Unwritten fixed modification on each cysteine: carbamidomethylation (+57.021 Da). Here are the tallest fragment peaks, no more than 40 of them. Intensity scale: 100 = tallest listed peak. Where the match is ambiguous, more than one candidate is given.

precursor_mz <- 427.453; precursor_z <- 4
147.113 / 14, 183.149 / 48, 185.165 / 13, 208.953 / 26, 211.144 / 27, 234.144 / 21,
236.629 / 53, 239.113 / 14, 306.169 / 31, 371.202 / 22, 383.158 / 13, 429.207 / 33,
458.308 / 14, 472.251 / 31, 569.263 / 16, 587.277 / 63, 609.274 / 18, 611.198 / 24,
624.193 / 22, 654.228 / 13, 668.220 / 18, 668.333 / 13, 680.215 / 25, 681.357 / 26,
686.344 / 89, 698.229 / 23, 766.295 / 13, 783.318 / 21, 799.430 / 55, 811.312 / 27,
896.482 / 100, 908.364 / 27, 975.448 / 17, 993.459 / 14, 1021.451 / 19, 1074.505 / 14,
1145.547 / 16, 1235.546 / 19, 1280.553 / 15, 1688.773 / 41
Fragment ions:
| m/z | ion |
|---|---|
| 147.113 | y1+ +K |
| 234.144 | y2+ +S |
| 371.202 | y3+ +H |
| 472.251 | y4+ +T |
| 236.629 | y4++ |
| 587.277 | y5+ +D |
| 686.344 | y6+ +V |
| 799.430 | y7+ +L |
| 896.482 | y8+ +P |
| 611.198 | b5+ |
| 698.229 | b6+ +S |
| 811.312 | b7+ +L |
| 908.364 | b8+ +P |
| 1021.451 | b9+ +L |
| 1235.546 | b11+ +VD |
| 569.263 | y5-H2O+ |
| 668.333 | y6-H2O+ |
| 680.215 | b6-H2O+ |
| 783.318 | a7+ |
| 993.459 | a9+ |
| 183.149 | int. LP-CO |
| 211.144 | int. LP |
| 239.113 | int. TH |
Sequence: ETNLDSLPLVDTHSK plus a calcium ion in place of two protons (+37.947 Da), site not determined - 0.90
From protein: Vimentin (VIM, P08670)
Protein positions: 425-439
Taxon: Homo sapiens
Precursor neutral mass: 1705.783 Da

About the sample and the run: Taxonomy: Homo sapiens. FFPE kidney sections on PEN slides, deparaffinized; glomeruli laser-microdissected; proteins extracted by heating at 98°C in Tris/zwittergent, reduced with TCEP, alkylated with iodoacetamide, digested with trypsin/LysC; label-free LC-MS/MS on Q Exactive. Sample conditions: material: kidney glomeruli (laser-microdissected, FFPE biopsy); clinical group: membranous nephropathy. Enzyme: trypsin. The mass spectrometer used for acquisition was Q Exactive.